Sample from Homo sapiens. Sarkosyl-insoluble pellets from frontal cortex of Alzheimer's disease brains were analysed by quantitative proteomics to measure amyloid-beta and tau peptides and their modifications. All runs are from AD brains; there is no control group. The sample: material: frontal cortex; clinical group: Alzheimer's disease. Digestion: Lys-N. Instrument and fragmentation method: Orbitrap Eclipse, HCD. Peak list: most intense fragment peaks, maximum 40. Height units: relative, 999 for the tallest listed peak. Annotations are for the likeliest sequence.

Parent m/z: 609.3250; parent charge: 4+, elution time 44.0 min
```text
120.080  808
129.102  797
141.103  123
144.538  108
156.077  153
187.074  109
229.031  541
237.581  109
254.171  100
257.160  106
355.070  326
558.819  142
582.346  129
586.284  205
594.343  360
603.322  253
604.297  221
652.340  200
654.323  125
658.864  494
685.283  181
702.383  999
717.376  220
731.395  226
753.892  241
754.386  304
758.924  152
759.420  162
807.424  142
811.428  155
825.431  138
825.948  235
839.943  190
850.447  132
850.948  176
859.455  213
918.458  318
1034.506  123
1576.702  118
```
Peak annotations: 187.07 = int. GE; 558.82 = y10²⁺; 586.28 = b6-H2O; 594.34 = y11²⁺; 604.30 = b6; 658.86 = y12²⁺; 702.38 = y13²⁺; 717.38 = b7; 731.40 = y6; 758.92 = y14²⁺; 759.42 = y14²⁺ iso1; 807.42 = y15-NH3²⁺; 850.45 = y16-H2O²⁺; 850.95 = y16-NH3²⁺; 859.46 = y16²⁺; 918.46 = b9
ID: KTASESISNLSEAGSIKKGEREL
Confidence in the match: highly likely
Lower-ranked matches: nothing close
Bond coverage: 8 of 22
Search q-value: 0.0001
Observed mass: 2433.271 Da